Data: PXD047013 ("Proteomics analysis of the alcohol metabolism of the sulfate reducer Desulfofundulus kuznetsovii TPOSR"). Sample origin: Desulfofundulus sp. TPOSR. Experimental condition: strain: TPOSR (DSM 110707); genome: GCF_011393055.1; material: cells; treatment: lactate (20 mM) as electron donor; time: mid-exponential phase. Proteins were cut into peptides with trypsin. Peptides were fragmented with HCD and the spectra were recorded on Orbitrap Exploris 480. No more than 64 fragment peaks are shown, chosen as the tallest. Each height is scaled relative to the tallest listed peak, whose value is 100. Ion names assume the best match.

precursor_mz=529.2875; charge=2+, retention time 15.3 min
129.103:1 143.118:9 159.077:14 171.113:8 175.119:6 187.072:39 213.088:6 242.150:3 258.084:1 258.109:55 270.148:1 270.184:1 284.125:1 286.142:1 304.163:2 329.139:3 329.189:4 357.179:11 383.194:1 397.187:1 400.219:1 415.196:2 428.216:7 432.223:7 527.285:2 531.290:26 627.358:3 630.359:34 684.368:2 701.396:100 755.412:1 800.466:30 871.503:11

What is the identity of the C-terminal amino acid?
Arginine (R)

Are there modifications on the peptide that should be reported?
The answer is no.

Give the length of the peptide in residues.
10 residues.

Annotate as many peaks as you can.
175.12: y1 +R, 304.16: y2 +E, 432.22: y3 +Q, 531.29: y4 +V, 630.36: y5 +V, 701.40: y6 +A, 800.47: y7 +V, 871.50: y8 +A, 187.07: b2 +DA, 258.11: b3 +A, 357.18: b4 +V, 428.22: b5 +A, 527.29: b6 +V, 415.20: y3-NH3, 684.37: y6-NH3, 159.08: a2, 400.22: a5, 143.12: internal-AV-CO, 171.11: internal-AV, 242.15: internal-AAV, 270.18: internal-VAV

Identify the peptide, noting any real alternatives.
DAAVAVVQER
Match probability: 0.99
Runners-up: -

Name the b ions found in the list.
b2, b3, b4, b5 and b6.

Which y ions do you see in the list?
y1, y2, y3, y4, y5, y6, y7 and y8.

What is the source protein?
Formiminotetrahydrofolate cyclodeaminase (SAMN02745219_02209, A0A1M6I5P9, Desulfofundulus thermosubterraneus), residues 199 to 208.